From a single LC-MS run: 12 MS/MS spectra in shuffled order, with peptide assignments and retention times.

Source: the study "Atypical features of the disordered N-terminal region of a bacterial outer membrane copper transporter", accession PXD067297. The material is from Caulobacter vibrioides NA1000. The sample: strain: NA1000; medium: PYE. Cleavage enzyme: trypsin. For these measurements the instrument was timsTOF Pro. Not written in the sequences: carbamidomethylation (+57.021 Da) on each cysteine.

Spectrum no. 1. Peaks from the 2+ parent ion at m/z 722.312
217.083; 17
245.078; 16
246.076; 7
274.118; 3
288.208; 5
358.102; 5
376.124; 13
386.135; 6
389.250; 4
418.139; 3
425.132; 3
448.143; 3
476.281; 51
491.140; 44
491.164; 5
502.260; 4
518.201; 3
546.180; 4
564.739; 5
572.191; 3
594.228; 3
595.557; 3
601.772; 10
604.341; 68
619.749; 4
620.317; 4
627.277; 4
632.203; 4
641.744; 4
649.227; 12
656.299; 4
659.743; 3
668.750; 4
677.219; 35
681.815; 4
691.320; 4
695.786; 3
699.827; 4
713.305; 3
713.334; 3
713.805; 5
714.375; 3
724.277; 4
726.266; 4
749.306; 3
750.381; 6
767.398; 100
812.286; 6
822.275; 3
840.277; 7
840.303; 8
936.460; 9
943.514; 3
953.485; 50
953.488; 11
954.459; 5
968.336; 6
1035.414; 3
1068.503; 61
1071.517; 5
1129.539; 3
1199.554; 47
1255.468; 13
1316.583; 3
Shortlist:
1. DEMDWYQSTLR, firm
Fragment matches: 767.398 is y6, 604.341 is y5, 1068.503 is y8, 476.281 is y4, 953.485 is y7, 1199.554 is y9, 491.140 is b4, 677.219 is b5, 217.083 is a2, 245.078 is b2, 376.124 is b3, 649.227 is a5, 936.460 is y7-NH3, 840.277 is b6, 812.286 is a6, 750.381 is y6-NH3, 968.336 is b7, 288.208 is y2, 358.102 is b3-H2O, 713.805 is precursor-NH3^2, 656.299 is y10-NH3^2, 389.250 is y3, 822.275 is b6-H2O, 713.305 is precursor-H2O^2
tR = 36.1 min

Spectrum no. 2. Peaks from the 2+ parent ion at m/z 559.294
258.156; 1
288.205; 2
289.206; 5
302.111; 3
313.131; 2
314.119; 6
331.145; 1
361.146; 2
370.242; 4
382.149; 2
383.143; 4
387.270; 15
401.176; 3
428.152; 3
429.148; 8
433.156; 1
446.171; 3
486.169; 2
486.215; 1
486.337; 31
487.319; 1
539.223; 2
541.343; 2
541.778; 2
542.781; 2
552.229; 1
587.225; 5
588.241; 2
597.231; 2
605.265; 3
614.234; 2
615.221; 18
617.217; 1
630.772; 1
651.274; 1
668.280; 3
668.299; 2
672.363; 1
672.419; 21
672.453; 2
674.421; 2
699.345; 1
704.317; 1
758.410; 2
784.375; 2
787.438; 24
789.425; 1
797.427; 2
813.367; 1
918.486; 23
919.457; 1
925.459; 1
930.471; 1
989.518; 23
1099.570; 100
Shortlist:
1. QAMDWVVLR, firm
Fragment matches: 486.337 is y4, 787.438 is y6, 918.486 is y7, 989.518 is y8, 672.419 is y5, 615.221 is b5-NH3, 387.270 is y3, 429.148 is b4-NH3, 314.119 is b3-NH3, 370.242 is y3-NH3, 302.111 is int(DW), 428.152 is b4-H2O, 446.171 is b4, 313.131 is b3-H2O, 614.234 is b5-H2O, 288.205 is y2, 331.145 is b3, 433.156 is int(MDW), 925.459 is b8-H2O, 813.367 is b7-NH3
tR = 39.4 min

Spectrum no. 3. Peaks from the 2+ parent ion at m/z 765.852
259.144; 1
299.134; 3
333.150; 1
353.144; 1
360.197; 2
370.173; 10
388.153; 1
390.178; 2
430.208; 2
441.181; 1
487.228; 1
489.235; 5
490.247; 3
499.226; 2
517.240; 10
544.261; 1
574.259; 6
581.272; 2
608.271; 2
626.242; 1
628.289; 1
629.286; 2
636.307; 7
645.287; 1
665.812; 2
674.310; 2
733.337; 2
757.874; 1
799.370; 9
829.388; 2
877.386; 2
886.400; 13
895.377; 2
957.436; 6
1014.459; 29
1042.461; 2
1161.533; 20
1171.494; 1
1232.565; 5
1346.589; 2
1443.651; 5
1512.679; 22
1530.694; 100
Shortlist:
1. SPNAFGASYFEQGR, firm
Fragment matches: 1530.694 is precursor, 1014.459 is y9, 1161.533 is y10, 886.400 is y7, 517.240 is b5, 370.173 is b4, 799.370 is y6, 636.307 is y5, 957.436 is y8, 574.259 is b6, 489.235 is y4, 1443.651 is y13, 1232.565 is y11, 299.134 is b3, 1346.589 is y12, 895.377 is b9, 360.197 is y3, 877.386 is b9-H2O, 608.271 is y11-NH3^2, 499.226 is b5-H2O, 390.178 is int(NAFG), 1042.461 is b10, 430.208 is int(PNAF), 581.272 is y10^2, 645.287 is b7, 487.228 is int(PNAFG), 1171.494 is b11, 353.144 is b4-NH3
tR = 31.7 min

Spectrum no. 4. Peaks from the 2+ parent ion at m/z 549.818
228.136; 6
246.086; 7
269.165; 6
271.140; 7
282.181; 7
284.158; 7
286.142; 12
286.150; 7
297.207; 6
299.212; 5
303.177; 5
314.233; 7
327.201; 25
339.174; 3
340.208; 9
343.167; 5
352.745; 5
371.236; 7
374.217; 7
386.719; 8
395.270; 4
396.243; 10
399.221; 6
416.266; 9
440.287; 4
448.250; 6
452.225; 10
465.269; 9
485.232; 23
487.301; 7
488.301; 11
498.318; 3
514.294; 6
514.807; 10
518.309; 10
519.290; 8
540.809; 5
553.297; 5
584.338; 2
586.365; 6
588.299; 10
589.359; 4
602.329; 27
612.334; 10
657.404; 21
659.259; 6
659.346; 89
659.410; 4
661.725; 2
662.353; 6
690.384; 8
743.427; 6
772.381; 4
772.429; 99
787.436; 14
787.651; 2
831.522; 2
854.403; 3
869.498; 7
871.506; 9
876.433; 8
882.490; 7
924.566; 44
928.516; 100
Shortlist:
1. AVGVIGDIAAGR, firm
Fragment matches: 928.516 is y10, 772.429 is y8, 659.346 is y7, 602.329 is y6, 327.201 is b4, 286.142 is int(IGD), 612.334 is b7, 871.506 is y9, 386.719 is y8^2, 374.217 is y4, 487.301 is y5, 286.150 is y3-NH3, 514.294 is y11^2, 228.136 is b3, 399.221 is int(IGDI), 303.177 is y3, 540.809 is precursor-H2O^2, 440.287 is b5, 584.338 is a7
tR = 31.2 min

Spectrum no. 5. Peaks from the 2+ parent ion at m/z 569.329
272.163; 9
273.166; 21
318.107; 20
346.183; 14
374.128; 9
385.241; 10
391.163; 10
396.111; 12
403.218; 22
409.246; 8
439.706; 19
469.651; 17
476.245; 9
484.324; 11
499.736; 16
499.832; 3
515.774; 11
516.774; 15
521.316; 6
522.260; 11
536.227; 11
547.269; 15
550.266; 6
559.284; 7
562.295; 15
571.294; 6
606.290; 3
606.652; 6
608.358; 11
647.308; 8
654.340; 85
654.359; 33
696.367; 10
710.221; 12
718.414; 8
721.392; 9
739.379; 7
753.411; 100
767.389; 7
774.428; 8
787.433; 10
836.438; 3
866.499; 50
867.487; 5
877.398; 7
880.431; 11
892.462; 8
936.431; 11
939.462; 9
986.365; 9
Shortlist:
1. SAILVSASYVK, firm
Fragment matches: 753.411 is y7, 654.340 is y6, 866.499 is y8, 385.241 is b4, 272.163 is b3, 409.246 is y3, 892.462 is b9
tR = 29.9 min

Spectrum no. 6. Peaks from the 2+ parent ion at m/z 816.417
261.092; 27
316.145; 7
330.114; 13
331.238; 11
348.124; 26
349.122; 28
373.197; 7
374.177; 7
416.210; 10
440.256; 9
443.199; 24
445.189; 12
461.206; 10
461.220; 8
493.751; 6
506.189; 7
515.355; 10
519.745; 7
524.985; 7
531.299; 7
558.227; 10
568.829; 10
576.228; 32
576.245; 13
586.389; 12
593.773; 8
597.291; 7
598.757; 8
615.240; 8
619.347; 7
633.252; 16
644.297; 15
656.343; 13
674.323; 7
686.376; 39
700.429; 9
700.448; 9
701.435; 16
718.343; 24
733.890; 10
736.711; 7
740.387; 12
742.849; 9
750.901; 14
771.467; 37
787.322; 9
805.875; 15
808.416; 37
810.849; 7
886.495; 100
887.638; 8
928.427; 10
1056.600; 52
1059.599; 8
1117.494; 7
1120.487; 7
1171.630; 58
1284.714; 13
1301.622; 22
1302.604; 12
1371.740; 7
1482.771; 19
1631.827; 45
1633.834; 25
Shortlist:
1. MESLDGIDANAAILAK, firm
Fragment matches: 886.495 is y9, 1171.630 is y12, 1056.600 is y11, 1631.827 is precursor, 686.376 is y14^2, 771.467 is y8, 576.228 is b5, 261.092 is b2, 348.124 is b3, 443.199 is b4-H2O, 1301.622 is b13, 1482.771 is y15-H2O, 633.252 is b6, 750.901 is y15^2, 330.114 is b3-H2O, 1284.714 is y13, 586.389 is y6, 445.189 is int(ESLD), 331.238 is y3, 558.227 is b5-H2O, 515.355 is y5, 461.206 is b4, 700.429 is y7, 615.240 is b6-H2O, 1371.740 is y14, 1117.494 is b11
tR = 39.1 min

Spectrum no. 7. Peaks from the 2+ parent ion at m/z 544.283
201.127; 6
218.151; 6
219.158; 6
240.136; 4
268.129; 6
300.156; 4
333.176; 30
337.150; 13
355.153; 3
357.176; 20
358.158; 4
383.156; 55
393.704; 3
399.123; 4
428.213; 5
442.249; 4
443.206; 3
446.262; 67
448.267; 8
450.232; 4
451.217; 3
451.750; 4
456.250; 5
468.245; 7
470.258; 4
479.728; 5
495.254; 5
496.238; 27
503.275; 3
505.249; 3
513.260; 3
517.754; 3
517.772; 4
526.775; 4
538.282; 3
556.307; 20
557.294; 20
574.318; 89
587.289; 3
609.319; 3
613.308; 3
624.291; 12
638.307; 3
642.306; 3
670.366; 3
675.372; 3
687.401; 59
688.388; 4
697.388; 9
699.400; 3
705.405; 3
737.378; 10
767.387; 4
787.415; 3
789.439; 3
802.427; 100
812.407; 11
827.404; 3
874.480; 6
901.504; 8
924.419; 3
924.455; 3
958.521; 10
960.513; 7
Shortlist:
1. EGVDLQIDAK, firm
Fragment matches: 802.427 is y7, 574.318 is y5, 446.262 is y4, 687.401 is y6, 383.156 is b4-H2O, 333.176 is y3, 496.238 is b5-H2O, 357.176 is int(DLQ), 556.307 is y5-H2O, 557.294 is y5-NH3, 624.291 is b6-H2O, 737.378 is b7-H2O, 958.521 is y9, 901.504 is y8, 201.127 is y2-NH3, 218.151 is y2, 268.129 is b3-H2O, 428.213 is int(QIDA), 300.156 is int(IDA), 442.249 is y8-H2O^2, 470.258 is int(DLQI), 642.306 is b6, 924.419 is b9-NH3, 670.366 is y6-NH3
tR = 29.5 min

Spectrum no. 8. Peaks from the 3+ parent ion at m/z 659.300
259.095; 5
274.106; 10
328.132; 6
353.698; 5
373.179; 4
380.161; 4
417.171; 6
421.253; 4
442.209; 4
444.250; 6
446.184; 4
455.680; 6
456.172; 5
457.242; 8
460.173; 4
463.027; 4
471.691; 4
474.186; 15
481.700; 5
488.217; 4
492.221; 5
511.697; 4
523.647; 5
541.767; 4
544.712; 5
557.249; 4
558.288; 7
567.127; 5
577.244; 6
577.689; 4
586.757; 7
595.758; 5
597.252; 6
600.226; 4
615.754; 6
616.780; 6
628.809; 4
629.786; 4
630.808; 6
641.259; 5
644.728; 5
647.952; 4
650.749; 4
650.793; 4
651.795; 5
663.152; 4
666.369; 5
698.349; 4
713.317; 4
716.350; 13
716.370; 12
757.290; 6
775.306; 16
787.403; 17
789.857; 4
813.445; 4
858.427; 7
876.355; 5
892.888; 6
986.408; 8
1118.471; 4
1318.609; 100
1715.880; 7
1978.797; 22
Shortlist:
1. ASDAETEATQNAAGTTFYK, firm
Fragment matches: 787.403 is y7, 775.306 is b8, 474.186 is b5, 716.370 is y6, 274.106 is b3, 457.242 is y3, 986.408 is b10-H2O, 558.288 is y4, 858.427 is y8, 757.290 is b8-H2O, 456.172 is b5-H2O, 876.355 is b9, 541.767 is y10-H2O^2, 698.349 is y6-H2O, 1118.471 is b11
tR = 23.8 min

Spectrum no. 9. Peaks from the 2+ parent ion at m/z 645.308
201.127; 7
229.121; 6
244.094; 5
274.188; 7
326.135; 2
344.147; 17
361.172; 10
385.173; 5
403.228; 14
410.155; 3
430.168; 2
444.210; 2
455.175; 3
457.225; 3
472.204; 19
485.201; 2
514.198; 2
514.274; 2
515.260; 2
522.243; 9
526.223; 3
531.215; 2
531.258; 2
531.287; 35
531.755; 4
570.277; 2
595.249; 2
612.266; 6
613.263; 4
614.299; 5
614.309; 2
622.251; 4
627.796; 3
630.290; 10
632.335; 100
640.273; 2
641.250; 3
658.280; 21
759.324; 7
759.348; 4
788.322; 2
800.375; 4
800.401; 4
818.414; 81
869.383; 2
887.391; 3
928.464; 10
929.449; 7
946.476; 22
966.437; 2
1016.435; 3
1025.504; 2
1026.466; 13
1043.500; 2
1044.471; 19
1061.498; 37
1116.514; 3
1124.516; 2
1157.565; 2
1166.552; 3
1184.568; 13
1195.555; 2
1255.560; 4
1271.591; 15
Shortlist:
1. DLDQWTQEVR, firm
Fragment matches: 632.335 is y5, 818.414 is y6, 1061.498 is y8, 531.287 is y4, 946.476 is y7, 658.280 is b5, 1044.471 is y8-NH3, 472.204 is b4, 344.147 is b3, 403.228 is y3, 630.290 is a5, 928.464 is y7-H2O, 522.243 is y8-H2O^2, 759.324 is b6, 274.188 is y2, 929.449 is y7-NH3, 201.127 is a2, 229.121 is b2, 244.094 is int(DQ), 800.401 is y6-H2O, 641.250 is b5-NH3, 1016.435 is b8, 455.175 is b4-NH3, 887.391 is b7, 444.210 is a4, 531.258 is y8^2, 640.273 is b5-H2O, 1157.565 is y9-NH3, 1043.500 is y8-H2O, 869.383 is b7-H2O, 326.135 is b3-H2O
tR = 33.1 min

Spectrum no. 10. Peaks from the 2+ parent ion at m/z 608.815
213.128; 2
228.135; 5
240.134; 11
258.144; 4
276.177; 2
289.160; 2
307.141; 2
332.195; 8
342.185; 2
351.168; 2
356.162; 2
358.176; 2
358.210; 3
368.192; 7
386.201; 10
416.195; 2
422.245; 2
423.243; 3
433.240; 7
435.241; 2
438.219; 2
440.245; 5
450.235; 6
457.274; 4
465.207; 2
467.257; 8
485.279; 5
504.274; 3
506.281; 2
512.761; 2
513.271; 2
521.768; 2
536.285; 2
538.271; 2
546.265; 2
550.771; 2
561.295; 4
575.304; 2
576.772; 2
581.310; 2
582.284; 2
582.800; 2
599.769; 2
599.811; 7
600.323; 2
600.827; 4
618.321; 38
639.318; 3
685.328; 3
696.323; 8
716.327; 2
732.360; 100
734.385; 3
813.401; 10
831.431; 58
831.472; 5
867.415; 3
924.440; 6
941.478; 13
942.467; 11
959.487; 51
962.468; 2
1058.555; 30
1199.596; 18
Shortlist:
1. GTVQVNGGATGQK, firm
Fragment matches: 732.360 is y8, 831.431 is y9, 959.487 is y10, 618.321 is y7, 1058.555 is y11, 941.478 is y10-H2O, 240.134 is b3-H2O, 942.467 is b11, 386.201 is b4, 467.257 is b5-H2O, 696.323 is b8-NH3, 332.195 is y3, 599.811 is precursor-H2O^2, 368.192 is b4-H2O, 433.240 is y4, 924.440 is b11-H2O, 228.135 is int(VQ), 485.279 is b5, 561.295 is y6, 457.274 is a5, 258.144 is b3, 867.415 is b10-H2O, 504.274 is y5, 358.210 is a4, 639.318 is b7-NH3, 358.176 is y8-NH3^2, 582.284 is b6-NH3, 581.310 is b6-H2O
tR = 10.6 min

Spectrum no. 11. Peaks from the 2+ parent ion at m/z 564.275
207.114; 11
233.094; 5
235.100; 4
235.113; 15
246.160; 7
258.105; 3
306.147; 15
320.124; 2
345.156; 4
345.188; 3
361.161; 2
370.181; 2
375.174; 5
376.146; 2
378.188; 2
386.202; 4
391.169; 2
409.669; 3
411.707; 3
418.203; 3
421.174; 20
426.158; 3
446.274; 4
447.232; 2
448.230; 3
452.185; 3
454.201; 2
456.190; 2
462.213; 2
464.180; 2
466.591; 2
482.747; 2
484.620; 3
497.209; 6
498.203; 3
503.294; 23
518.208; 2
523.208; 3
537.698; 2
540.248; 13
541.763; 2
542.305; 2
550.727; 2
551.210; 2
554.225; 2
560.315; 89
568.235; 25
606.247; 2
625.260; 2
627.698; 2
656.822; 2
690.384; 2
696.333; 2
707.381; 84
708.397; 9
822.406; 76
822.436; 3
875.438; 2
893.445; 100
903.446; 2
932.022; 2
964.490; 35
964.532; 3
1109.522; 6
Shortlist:
1. YAADFGGSIAR, firm
Fragment matches: 893.445 is y9, 560.315 is y6, 707.381 is y7, 822.406 is y8, 964.490 is y10, 568.235 is b5, 503.294 is y5, 421.174 is b4, 306.147 is b3, 540.248 is a5, 207.114 is a2, 246.160 is y2, 446.274 is y4, 345.188 is y7-H2O^2, 411.707 is y8^2, 482.747 is y10^2, 542.305 is y6-H2O, 625.260 is b6, 320.124 is int(DFG), 875.438 is y9-H2O, 447.232 is y9^2
tR = 25.0 min

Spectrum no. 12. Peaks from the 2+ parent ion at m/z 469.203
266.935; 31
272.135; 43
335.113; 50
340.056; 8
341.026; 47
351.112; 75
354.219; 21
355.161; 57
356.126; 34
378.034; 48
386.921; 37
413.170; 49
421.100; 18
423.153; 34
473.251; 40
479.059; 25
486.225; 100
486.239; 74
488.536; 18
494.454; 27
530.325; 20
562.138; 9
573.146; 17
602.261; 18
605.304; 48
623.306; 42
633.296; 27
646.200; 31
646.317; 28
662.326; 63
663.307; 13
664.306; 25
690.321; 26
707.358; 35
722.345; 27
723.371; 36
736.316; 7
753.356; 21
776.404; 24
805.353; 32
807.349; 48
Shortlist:
1. RDVDFGDN, good
Fragment matches: 486.225 is b4, 662.326 is a6, 605.304 is a5, 272.135 is b2, 805.353 is b7, 633.296 is b5, 690.321 is b6
tR = 14.8 min